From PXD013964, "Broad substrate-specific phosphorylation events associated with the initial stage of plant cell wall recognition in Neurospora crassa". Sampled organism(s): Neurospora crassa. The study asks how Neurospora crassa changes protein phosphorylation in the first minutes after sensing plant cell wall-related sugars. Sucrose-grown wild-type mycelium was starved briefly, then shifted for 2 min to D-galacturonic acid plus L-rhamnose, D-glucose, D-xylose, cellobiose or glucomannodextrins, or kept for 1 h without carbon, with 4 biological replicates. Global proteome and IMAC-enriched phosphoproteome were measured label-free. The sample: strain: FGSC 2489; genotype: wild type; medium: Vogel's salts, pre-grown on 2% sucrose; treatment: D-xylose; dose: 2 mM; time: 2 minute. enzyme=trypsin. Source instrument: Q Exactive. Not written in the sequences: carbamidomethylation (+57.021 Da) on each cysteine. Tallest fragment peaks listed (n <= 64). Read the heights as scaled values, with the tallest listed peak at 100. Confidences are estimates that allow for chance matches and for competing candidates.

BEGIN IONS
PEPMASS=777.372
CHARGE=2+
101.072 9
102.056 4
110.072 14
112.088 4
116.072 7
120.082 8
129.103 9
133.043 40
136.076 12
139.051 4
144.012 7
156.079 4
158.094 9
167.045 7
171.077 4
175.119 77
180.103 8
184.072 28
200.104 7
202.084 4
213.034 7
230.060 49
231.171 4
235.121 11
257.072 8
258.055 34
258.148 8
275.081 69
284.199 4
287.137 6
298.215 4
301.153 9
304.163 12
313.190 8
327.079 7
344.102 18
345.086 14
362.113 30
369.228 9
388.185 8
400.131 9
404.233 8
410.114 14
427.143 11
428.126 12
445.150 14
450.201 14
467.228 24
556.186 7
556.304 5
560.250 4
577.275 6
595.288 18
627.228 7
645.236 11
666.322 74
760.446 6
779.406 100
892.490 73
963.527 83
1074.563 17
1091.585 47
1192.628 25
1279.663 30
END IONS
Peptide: CNSTQAIIAQYER
P(correct): 0.99
Runners-up: none found
Modifications: only the fixed ones
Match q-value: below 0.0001
Protein: Multiprotein-bridging factor 1 (mbf-1, Q871W6)
Position in protein: 111-123
Organism: Neurospora crassa
Neutral mass: 1552.729 Da
Order not shown by the fragments: C1-N2
Fragment assignments: y(6) 779.406, y(8) 963.527, y(1) 175.119, y(5) 666.322, y(7) 892.490, b(2) 275.081, y(9) 1091.585, a(1) 133.043, b(2)-NH3 258.055, b(3) 362.113, y(11) 1279.663, internal NS-H2O 184.072, y(10) 1192.628, y(3) 467.228, y(4) 595.288, b(3)-H2O 344.102, y(9)-NH3 1074.563, b(3)-NH3 345.086, b(4)-H2O 445.150, y(3)-NH3 450.201, y(2) 304.163, Y immonium 136.076, b(6)-NH3 645.236, Q immonium 101.072, internal TQA 301.153, y(1)-NH3 158.094, b(2)-H2O 257.072, internal QAI 313.190, internal STQA 388.185, internal QA 200.104, y(4)-H2O 577.275, y(2)-NH3 287.137, R-NH3 immonium 112.088, E immonium 102.056, internal AII 298.215, internal NS 202.084